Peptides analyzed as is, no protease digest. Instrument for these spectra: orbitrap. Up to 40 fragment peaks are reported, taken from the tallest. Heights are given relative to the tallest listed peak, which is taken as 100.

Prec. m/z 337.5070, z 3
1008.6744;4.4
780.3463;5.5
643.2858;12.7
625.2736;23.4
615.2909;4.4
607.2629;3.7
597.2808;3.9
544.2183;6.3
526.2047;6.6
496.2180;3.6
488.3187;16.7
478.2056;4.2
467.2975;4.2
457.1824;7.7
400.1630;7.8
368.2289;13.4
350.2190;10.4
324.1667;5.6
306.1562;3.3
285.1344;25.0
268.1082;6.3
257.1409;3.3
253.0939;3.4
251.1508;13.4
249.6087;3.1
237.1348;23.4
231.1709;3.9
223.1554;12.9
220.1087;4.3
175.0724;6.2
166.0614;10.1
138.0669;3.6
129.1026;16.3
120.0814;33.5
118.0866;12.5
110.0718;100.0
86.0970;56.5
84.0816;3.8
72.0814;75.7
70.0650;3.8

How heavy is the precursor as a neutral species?
The neutral mass is 1009.499 Da, from (m/z − 1.00728) × 3.

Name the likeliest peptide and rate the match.
* FHDGSVHIV: 99%

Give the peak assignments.
118.0866 [y1]; 231.1709 [y2]; 368.2289 [y3]; 467.2975 [y4]; 285.1344 [b2]; 400.1630 [b3]; 457.1824 [b4]; 544.2183 [b5]; 643.2858 [b6]; 780.3463 [b7]; 350.2190 [y3-H2O]; 526.2047 [b5-H2O]; 625.2736 [b6-H2O]; 257.1409 [a2]; 615.2909 [a6]; 223.1554 [internal-HI-CO]; 237.1348 [internal-VH]; 251.1508 [internal-HI]; 253.0939 [internal-HD]; 306.1562 [internal-SVH-H2O]; 324.1667 [internal-SVH]; 72.0814 [imm. V]; 86.0970 [imm. L/I]; 110.0718 [imm. H]; 120.0814 [imm. F]

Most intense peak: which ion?
m/z 110.0718 is assigned as imm. H, that is, the immonium ion of histidine.

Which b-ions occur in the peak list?
b2, b3, b4, b5, b6 and b7.